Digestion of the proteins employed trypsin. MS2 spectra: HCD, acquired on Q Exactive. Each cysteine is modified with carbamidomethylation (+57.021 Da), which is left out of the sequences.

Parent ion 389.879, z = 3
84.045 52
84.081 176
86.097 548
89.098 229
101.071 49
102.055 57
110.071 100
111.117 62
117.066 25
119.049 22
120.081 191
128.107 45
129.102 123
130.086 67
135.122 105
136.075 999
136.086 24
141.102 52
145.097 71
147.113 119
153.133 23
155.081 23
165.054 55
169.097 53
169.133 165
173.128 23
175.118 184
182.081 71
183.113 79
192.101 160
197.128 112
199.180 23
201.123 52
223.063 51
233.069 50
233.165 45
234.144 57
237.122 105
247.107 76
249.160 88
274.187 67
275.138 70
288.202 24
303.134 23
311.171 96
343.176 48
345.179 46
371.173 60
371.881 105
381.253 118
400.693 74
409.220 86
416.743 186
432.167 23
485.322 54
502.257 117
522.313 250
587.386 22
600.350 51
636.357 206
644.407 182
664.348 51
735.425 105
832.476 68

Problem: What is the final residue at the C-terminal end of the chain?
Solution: It is arginine (R).

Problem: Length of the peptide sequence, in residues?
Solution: It contains 10 residues.

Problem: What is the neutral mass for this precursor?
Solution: Taking the proton mass 1.00728 off the m/z and then multiplying by 3 gives 1166.615 Da.

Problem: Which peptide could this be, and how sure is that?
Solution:
#1 YTAPVNPHLR, confident, 99%

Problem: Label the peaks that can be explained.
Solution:
86.097: imm L/I
110.071: imm H
136.075: imm Y
141.102: int. AP-CO
169.097: int. AP
169.133: int. PV-CO
175.118: y1
197.128: int. PV
237.122: a2
247.107: b2-H2O
288.202: y2
311.171: int. PVN
416.743: y7²⁺
522.313: y4
636.357: y5
735.425: y6
832.476: y7

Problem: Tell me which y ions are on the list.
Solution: y1, y2, y4, y5, y6 and y7.